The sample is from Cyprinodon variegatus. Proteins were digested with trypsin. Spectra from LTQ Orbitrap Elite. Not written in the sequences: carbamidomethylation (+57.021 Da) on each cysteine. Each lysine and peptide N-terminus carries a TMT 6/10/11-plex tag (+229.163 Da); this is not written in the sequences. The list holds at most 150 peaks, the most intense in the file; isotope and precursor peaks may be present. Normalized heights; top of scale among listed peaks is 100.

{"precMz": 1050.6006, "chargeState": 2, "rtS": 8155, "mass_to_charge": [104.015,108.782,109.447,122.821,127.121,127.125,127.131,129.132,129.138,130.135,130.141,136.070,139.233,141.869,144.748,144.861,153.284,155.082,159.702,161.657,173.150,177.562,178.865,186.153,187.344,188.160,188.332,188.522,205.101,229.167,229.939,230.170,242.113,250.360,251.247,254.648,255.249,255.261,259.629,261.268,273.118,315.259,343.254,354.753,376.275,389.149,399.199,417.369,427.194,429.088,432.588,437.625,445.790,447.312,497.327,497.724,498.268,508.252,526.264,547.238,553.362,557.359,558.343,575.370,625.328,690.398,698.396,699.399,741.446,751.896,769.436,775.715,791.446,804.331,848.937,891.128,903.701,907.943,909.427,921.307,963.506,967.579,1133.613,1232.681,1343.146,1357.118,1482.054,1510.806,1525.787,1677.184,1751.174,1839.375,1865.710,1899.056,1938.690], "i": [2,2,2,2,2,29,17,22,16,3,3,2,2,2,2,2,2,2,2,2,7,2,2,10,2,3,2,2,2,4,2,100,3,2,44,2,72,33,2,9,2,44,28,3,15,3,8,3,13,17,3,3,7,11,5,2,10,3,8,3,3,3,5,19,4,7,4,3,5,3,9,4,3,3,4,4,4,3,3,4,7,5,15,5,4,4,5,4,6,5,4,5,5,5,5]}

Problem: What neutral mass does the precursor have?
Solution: 2099.187 Da. Working: subtract the proton mass 1.00728 from the m/z, then multiply by 2.

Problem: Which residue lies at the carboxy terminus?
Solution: It is lysine (K).

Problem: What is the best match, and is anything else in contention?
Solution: LPGSGGAVVGLCLDQAK, probability 0.99

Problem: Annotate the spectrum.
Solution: reporter 127.121, reporter 127.125, reporter 127.131, reporter 129.132, reporter 129.138, reporter 130.135, reporter 130.141, cleaved tag 230.170, int PGS 242.113, int SGGA 273.118, a1 315.259, b1 343.254, y1 376.275, int CLD 389.149, int PGSGGA 427.194, y2 447.312, b3 497.327, y3-H2O 557.359, y3-NH3 558.343, y3 575.370, y4 690.398, b6 698.396, b6 isotope 699.399, a7 741.446, b7 769.436, y6 963.506, b9 967.579, y8 1133.613, y9 1232.681

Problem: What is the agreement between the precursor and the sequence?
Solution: Calculated m/z: 1050.5980; error: +2.5 ppm.

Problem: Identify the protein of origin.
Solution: Glucuronokinase with putative uridyl pyrophosphorylase (A0A3Q2CA97), residues 501 to 517.